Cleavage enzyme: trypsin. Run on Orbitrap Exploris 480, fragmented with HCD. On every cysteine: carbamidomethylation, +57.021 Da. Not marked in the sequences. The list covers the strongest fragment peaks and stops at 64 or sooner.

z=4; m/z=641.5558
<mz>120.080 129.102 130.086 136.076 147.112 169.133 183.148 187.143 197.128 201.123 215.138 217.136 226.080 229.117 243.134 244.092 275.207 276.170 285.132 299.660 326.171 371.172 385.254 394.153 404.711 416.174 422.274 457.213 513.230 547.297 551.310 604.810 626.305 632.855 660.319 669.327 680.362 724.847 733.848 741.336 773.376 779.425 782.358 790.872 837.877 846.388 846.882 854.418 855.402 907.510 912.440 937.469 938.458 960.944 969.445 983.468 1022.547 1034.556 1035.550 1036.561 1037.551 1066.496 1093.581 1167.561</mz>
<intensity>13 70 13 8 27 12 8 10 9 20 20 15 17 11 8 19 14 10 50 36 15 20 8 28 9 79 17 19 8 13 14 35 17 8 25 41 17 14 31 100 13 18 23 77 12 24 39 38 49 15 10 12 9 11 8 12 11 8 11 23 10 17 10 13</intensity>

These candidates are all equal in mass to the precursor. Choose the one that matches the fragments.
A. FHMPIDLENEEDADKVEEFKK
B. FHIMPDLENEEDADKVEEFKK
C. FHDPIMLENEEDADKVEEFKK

Result: A, FHMPIDLENEEDADKVEEFKK. Matches (b and y ions) = 24 for A, 22 for B and 20 for C.

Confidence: 99%
Peaks accounted for: 120.080 (immonium F), 129.102 (y1-H2O+), 130.086 (y1-NH3+), 147.112 (y1+), 201.123 (internal ID-CO), 215.138 (internal LE-CO), 226.080 (internal EN-H2O), 229.117 (internal ID), 243.134 (internal LE), 244.092 (internal EN), 275.207 (y2+), 276.170 (internal FK), 285.132 (b2+), 326.171 (internal PID), 371.172 (b6++), 416.174 (b3+), 422.274 (y3+), 457.213 (internal MPID), 513.230 (b4+), 547.297 (y9++), 551.310 (y4+), 604.810 (y10++), 626.305 (b5+), 660.319 (y11-H2O++), 669.327 (y11++), 680.362 (y5+), 724.847 (y12-H2O++), 733.848 (y12++), 741.336 (b6+), 779.425 (y6+), 782.358 (y13-NH3++), 790.872 (y13++), 846.388 (y14-H2O++), 846.882 (y14-NH3++), 854.418 (b7+), 855.402 (y14++), 907.510 (y7+), 960.944 (y16-NH3++), 969.445 (y16++), 983.468 (b8+), 1022.547 (y8+), 1093.581 (y9+)